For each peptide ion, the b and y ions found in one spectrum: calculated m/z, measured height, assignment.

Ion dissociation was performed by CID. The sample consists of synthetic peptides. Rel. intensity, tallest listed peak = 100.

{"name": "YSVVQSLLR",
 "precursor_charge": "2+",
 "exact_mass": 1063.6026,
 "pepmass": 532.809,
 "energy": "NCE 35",
 "mz": [175.119, 251.103, 288.203, 308.692, 350.171, 358.227, 401.287, 407.761, 449.239, 451.277, 488.319, 577.298, 616.378, 664.330, 715.446, 777.414, 814.515, 890.498, 901.547],
 "intensity": [7, 21, 22, 2, 17, 3, 10, 14, 28, 2, 61, 14, 96, 3, 100, 6, 60, 5, 11],
 "label": ["y1", "b2", "y2", "y5++", "b3", "y6++", "y3", "y7++", "b4", "y8++", "y4", "b5", "y5", "b6", "y6", "b7", "y7", "b8", "y8"]}

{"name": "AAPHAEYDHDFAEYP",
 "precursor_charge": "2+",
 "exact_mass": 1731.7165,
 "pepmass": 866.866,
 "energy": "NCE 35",
 "mz": [279.134, 370.672, 377.193, 408.177, 428.185, 448.230, 479.214, 496.715, 554.228, 577.273, 626.282, 627.762, 643.254, 663.281, 727.802, 740.336, 741.309, 747.302, 795.828, 809.334, 831.347, 855.363, 878.368, 992.422, 993.395, 1107.449, 1156.458, 1254.517, 1285.501, 1325.555, 1356.538, 1454.597, 1493.597, 1617.661],
 "intensity": [1, 1, 1, 1, 1, 1, 1, 1, 1, 1, 1, 1, 1, 3, 31, 1, 1, 1, 13, 100, 2, 1, 1, 1, 1, 1, 1, 2, 1, 2, 1, 6, 1, 1],
 "label": ["y2", "b7++", "b4", "y3", "b8++", "b5", "y4", "b9++", "b10++", "b6", "y5", "b11++", "y10++", "b12++", "b13++", "b7", "y6", "y12++", "y13++", "b14++", "y14++", "b8", "y7", "b9", "y8", "b10", "y9", "b11", "y10", "b12", "y11", "b13", "y12", "b14"]}

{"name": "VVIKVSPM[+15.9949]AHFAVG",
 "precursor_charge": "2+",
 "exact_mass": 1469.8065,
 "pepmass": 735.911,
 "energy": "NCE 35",
 "mz": [312.228, 362.242, 393.213, 423.202, 435.760, 440.323, 466.718, 471.278, 530.272, 539.392, 539.807, 580.300, 601.309, 613.342, 626.424, 636.842, 648.860, 686.376, 698.394, 723.476, 748.345, 845.397, 870.512, 932.429, 941.549, 1031.498, 1078.608, 1159.593, 1225.676, 1272.677, 1296.713],
 "intensity": [4, 1, 2, 1, 1, 5, 1, 1, 5, 25, 25, 12, 6, 30, 14, 25, 39, 1, 100, 1, 1, 19, 2, 26, 6, 18, 6, 5, 1, 2, 1],
 "label": ["b3", "b7++", "y4", "y8++", "b8++", "b4", "y9++", "b9++", "y5", "b5", "b10++", "y11++", "y6", "b11++", "b6", "y12++", "b12++", "y13++", "b13++", "b7", "y7", "y8", "b8", "y9", "b9", "y10", "b10", "y11", "b11", "y12", "b12"]}

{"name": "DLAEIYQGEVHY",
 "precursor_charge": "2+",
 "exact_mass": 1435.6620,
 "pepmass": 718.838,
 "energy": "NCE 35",
 "mz": [229.118, 300.155, 319.140, 418.208, 429.198, 448.201, 504.743, 542.282, 547.251, 604.273, 628.301, 661.325, 705.345, 732.331, 833.404, 890.425, 895.394, 1008.479, 1019.468, 1118.536, 1137.521, 1208.558, 1255.595],
 "intensity": [5, 9, 10, 8, 26, 1, 1, 35, 12, 58, 39, 1, 13, 13, 22, 11, 100, 40, 8, 11, 20, 8, 2],
 "label": ["b2", "b3", "y2", "y3", "b4", "y7++", "y8++", "b5", "y4", "y5", "b11++", "y11++", "b6", "y6", "b7", "b8", "y7", "y8", "b9", "b10", "y9", "y10", "b11"]}

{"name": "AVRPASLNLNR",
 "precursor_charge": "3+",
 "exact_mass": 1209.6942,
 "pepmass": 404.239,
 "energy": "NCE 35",
 "mz": [171.113, 175.119, 201.627, 248.156, 258.648, 289.162, 291.672, 315.190, 327.214, 348.214, 358.706, 394.225, 402.246, 424.267, 442.751, 461.777, 495.304, 516.289, 518.799, 520.802, 570.336, 582.336, 629.373, 695.420, 716.405, 787.442, 809.463],
 "intensity": [7, 11, 4, 2, 25, 31, 14, 19, 8, 92, 3, 3, 1, 1, 6, 46, 8, 100, 5, 34, 2, 34, 2, 18, 1, 1, 2],
 "label": ["b2", "y1", "y3++", "b5++", "y4++", "y2", "b6++", "y5++", "b3", "b7++", "y6++", "y7++", "y3", "b4", "y8++", "b9++", "b5", "y4", "b10++", "y9++", "y10++", "b6", "y5", "b7", "y6", "y7", "b8"]}

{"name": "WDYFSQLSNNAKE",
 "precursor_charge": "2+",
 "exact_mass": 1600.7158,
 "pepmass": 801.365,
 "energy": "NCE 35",
 "mz": [276.155, 302.114, 347.193, 388.201, 452.230, 461.235, 465.177, 569.280, 575.278, 612.245, 650.812, 662.310, 699.277, 708.326, 727.839, 775.394, 827.336, 903.453, 940.420, 990.485, 1027.452, 1137.553, 1141.495, 1255.538, 1300.617, 1326.575, 1415.644, 1454.670],
 "intensity": [14, 20, 9, 2, 2, 11, 30, 2, 37, 21, 30, 100, 15, 15, 42, 63, 20, 24, 54, 86, 13, 45, 7, 9, 26, 30, 4, 3],
 "label": ["y2", "b2", "y3", "y7++", "y8++", "y4", "b3", "y10++", "y5", "b4", "y11++", "y6", "b5", "y12++", "b12++", "y7", "b6", "y8", "b7", "y9", "b8", "y10", "b9", "b10", "y11", "b11", "y12", "b12"]}

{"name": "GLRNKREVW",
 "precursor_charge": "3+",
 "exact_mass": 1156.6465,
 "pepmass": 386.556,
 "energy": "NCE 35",
 "mz": [164.111, 171.113, 205.097, 221.132, 285.180, 295.158, 304.166, 327.214, 359.206, 363.230, 416.227, 427.751, 433.208, 441.257, 477.286, 494.278, 550.820, 569.352, 589.309, 717.404, 725.453, 831.447, 854.495, 953.564],
 "intensity": [1, 1, 16, 1, 1, 1, 2, 1, 1, 4, 1, 28, 1, 1, 100, 3, 1, 1, 1, 1, 1, 1, 1, 1],
 "label": ["b3++", "b2", "y1", "b4++", "b5++", "y4++", "y2", "b3", "y5++", "b6++", "y6++", "b7++", "y3", "b4", "b8++", "y7++", "y8++", "b5", "y4", "y5", "b6", "y6", "b7", "b8"]}